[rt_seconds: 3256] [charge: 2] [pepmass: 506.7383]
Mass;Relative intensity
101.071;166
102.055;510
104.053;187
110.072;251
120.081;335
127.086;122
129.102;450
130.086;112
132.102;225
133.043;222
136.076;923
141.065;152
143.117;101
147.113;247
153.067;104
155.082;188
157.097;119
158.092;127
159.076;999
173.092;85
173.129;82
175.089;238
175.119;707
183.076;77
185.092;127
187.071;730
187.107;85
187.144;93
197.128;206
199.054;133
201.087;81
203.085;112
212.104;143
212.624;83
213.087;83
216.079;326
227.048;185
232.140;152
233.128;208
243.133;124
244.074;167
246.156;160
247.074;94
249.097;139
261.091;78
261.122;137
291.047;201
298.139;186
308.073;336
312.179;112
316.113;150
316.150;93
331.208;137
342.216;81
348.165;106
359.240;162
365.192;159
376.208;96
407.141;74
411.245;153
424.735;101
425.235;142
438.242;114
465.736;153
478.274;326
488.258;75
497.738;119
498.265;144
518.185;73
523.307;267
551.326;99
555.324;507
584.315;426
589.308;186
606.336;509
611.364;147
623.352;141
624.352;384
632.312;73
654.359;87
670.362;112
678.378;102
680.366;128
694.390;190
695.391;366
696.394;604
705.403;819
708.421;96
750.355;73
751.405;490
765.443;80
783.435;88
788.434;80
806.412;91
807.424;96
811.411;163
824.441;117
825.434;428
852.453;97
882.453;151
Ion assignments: 101.071 = imm. Q, 104.053 = imm. M, 120.081 = imm. F, 133.043 = a(1), 158.092 = y(1)-NH3, 175.119 = y(1), 232.140 = y(2), 244.074 = b(2)-CH4SO, 308.073 = b(2), 331.208 = y(3), 407.141 = b(3), 478.274 = y(4), 497.738 = prec-H2O++, 589.308 = y(5)-NH3, 606.336 = y(5), 705.403 = y(6)
Match: C[+57.0215]M[+15.9949]VQFVGR
Assignment confidence: 99%
Formula: C42H69N13O12S2
Mass error: -0.9 ppm
Backbone bonds with an ion: 6 of 7
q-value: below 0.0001
Source protein: Mitochondrial carrier homolog 1 (Mtch1, Q791T5)
Position in protein: 222-229
Observed mass: 1011.462 Da
Apparently also in the isolation window: DAEATYLAR/2 at m/z 505.25, with 187.071 = b(2), 246.156 = y(2), 316.113 = b(3), 359.240 = y(3), 623.352 = y(5), 694.390 = y(6)

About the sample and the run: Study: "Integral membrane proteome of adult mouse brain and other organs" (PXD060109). The sample is from Mus musculus. Protein cleavage by trypsin.